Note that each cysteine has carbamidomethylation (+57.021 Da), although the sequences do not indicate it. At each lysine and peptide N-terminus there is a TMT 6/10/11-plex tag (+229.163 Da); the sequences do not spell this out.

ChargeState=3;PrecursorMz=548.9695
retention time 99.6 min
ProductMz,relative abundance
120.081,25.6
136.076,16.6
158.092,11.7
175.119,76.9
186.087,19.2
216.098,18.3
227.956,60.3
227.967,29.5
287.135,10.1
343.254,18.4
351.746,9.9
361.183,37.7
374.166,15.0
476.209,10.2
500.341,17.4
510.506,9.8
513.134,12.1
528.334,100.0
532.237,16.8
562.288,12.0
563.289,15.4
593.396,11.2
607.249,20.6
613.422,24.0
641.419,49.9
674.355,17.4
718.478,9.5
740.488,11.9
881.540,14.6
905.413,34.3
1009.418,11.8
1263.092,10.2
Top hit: IANIVGQLMDADR [confident, 99%]
Mods: only the fixed ones | Error: -0.1 ppm | Intensity explained: 57% | Backbone bonds with an ion: 8 of 12 | Organism: Drosophila melanogaster | Measured neutral mass: 1643.887 Da | Residues whose order the peaks leave open: A2-N3, G6-L8, A11-D12
Identified fragments:
mz,ion
158.092,y(1)-NH3
175.119,y(1)
186.087,int(AN)
343.254,b(1)
361.183,y(3)
476.209,y(4)
500.341,a(3)
528.334,b(3)
607.249,y(5)
613.422,a(4)
641.419,b(4)
740.488,b(5)
905.413,y(8)

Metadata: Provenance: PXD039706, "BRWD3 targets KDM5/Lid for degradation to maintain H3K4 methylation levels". Sample species: Drosophila melanogaster. The sample: material: embryos; time: 18-24 h after egg laying; extract: anti-HA immunoprecipitation; mixed conditions: BRWD3-HA IP and Oregon-R control IP, 3 replicates each. The protease used was trypsin. Instrument = Orbitrap Fusion; fragmentation = HCD.